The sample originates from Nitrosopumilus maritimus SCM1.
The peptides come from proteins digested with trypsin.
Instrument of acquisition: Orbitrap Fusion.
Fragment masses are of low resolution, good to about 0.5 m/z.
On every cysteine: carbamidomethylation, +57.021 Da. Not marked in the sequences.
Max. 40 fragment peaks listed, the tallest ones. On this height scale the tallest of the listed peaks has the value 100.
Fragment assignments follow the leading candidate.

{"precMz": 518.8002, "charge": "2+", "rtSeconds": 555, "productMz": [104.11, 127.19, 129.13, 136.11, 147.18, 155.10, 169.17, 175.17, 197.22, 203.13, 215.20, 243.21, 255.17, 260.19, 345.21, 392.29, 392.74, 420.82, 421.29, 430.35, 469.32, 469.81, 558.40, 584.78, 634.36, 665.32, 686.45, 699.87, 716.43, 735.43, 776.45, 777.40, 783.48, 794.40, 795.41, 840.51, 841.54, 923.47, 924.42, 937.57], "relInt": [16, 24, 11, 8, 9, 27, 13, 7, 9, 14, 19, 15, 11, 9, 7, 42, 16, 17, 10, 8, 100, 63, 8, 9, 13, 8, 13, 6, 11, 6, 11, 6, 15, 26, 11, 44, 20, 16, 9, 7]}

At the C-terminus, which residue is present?
That is arginine (R).

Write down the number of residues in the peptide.
The peptide is 11 residues long.

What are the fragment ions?
169.17: a2 | 175.17: y1 | 197.22: b2 | 392.29: y8^2 | 420.82: y9^2 | 430.35: y4 | 469.32: y10^2 | 558.40: y5 | 686.45: y7 | 783.48: y8 | 840.51: y9 | 841.54: y9 iso1 | 937.57: y10

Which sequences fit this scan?
1. VPGPGAQAAIR 99%

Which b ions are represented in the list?
b2.